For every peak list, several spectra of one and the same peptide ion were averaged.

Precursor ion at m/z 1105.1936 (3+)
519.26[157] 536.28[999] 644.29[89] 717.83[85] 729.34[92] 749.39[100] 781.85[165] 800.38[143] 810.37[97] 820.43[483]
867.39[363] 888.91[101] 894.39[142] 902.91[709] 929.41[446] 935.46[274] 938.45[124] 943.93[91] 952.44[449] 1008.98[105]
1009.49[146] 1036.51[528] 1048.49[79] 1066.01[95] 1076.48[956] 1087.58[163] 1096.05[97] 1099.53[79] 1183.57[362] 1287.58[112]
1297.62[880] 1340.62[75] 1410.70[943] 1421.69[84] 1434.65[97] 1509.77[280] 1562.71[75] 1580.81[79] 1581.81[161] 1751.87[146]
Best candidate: FETERHEFPNFQGNAVINFTDANVPYTR
How sure: very strong
Molecular formula: C149H213N41O46
Theoretical neutral mass: 3312.5588 Da
Species: Escherichia coli
Identified fragments: 536.28 y4; 749.39 y6; 820.43 y7; 935.46 y8; 1036.51 y9; 1183.57 y10; 1297.62 y11; 1410.70 y12; 1509.77 y13; 1580.81 y14; 1751.87 y16; 800.38 b6; 929.41 b7; 1076.48 b8; 1287.58 b10; 644.29 b10++; 1434.65 b11; 717.83 b11++; 1562.71 b12; 781.85 b12++; 810.37 b13++; 867.39 b14++; 902.91 b15++; 952.44 b16++; 1008.98 b17++; 1066.01 b18++; 519.26 y4-NH3; 894.39 b15-NH3++; 943.93 b16-NH3++; 1048.49 a8; 1099.53 prec-NH3+++; 1009.49 b17++ M+1

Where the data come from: The material is from Escherichia coli. MS/MS fragmentation: HCD.